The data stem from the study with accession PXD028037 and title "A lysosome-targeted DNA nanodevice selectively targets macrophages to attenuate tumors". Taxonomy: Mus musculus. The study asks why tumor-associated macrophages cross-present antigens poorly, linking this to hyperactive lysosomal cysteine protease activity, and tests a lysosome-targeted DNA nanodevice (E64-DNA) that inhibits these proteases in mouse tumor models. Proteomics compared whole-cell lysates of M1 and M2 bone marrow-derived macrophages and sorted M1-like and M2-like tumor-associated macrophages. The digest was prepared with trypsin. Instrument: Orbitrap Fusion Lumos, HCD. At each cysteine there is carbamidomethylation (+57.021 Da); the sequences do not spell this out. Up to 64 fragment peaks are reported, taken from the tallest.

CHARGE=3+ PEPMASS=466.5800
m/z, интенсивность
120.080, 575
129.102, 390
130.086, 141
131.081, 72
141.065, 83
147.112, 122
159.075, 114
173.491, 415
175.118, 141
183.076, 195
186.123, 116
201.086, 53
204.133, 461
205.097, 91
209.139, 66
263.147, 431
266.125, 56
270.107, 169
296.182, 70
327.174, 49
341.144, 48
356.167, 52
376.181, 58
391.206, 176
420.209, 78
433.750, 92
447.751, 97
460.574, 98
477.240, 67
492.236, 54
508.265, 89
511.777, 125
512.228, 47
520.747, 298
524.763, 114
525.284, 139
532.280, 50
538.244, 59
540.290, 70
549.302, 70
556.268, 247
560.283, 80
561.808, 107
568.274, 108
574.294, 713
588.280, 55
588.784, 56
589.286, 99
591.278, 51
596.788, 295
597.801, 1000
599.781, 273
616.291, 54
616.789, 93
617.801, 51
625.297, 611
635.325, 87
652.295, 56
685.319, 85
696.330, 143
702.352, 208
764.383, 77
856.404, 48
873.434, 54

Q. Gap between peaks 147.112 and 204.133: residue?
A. gap=57.021; residue=glycine (G); residue mass=57.021

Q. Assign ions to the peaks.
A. 129.102 (y1-H2O); 130.086 (y1-NH3); 147.112 (y1); 186.123 (y2-H2O); 204.133 (y2); 263.147 (b4++); 296.182 (b2-NH3); 327.174 (b5++); 341.144 (internal PDQ); 376.181 (y4); 391.206 (b6++); 447.751 (b7++); 460.574 (precursor-H2O+++); 508.265 (b4-NH3); 511.777 (b8++); 525.284 (b4); 540.290 (b9++); 589.286 (b10-NH3++); 597.801 (b10++); 617.801 (b11-NH3++); 764.383 (b6-NH3); 856.404 (y8-NH3); 873.434 (y8)

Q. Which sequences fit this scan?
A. RRPDQQLQGDGK (prob. 99%)

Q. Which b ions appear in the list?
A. b4, b5, b6, b7, b8, b9 and b10.